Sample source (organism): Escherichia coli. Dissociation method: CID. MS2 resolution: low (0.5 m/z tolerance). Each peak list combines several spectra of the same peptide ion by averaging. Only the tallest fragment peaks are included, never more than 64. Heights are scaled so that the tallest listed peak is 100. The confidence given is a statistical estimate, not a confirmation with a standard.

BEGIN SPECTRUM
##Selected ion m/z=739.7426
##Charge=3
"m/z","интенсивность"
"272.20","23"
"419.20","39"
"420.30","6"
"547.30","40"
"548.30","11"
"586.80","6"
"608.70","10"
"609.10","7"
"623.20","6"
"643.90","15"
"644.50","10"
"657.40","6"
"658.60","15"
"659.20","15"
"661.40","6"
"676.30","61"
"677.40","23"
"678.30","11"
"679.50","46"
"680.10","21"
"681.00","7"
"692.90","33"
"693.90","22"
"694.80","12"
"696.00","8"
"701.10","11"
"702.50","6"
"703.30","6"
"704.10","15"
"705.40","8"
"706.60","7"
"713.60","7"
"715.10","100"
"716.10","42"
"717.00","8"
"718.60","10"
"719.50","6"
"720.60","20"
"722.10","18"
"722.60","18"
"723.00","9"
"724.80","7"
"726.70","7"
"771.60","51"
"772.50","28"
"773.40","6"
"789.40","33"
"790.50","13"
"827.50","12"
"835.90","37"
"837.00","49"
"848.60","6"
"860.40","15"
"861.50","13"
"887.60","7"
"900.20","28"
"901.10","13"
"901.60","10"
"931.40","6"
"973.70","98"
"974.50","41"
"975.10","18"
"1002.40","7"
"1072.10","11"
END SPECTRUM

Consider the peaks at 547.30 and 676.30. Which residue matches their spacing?
Difference 129.00, in line with glutamate (E) (residue mass 129.04).

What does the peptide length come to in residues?
Peptide length = 20 residues.

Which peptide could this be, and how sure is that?
ITPVVFIM(ox)KAVAAALEQM(ox)PR 0.99

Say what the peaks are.
272.20 (y2), 419.20 (y3), 420.30 (y3 isotope), 547.30 (y4), 548.30 (y4 isotope), 586.80 (y11^2), 608.70 (b11^2), 643.90 (b12^2), 657.40 (b6), 676.30 (y5), 677.40 (y5 isotope), 679.50 (b13^2), 715.10 (b14^2), 771.60 (b15^2), 789.40 (y6), 790.50 (y6 isotope), 835.90 (b16^2), 860.40 (y7), 900.20 (b17^2), 931.40 (y8), 973.70 (b18^2)

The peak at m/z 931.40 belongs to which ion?
Peak m/z 931.40 -> y8: the last 8 residues (AALEQMPR), charge 1+.

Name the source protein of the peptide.
Dihydrolipoyllysine-residue acetyltransferase component of pyruvate dehydrogenase complex (aceF, P06959), residues 457 to 476.

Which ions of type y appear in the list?
y2, y3, y4, y5, y6, y7, y8 and y11.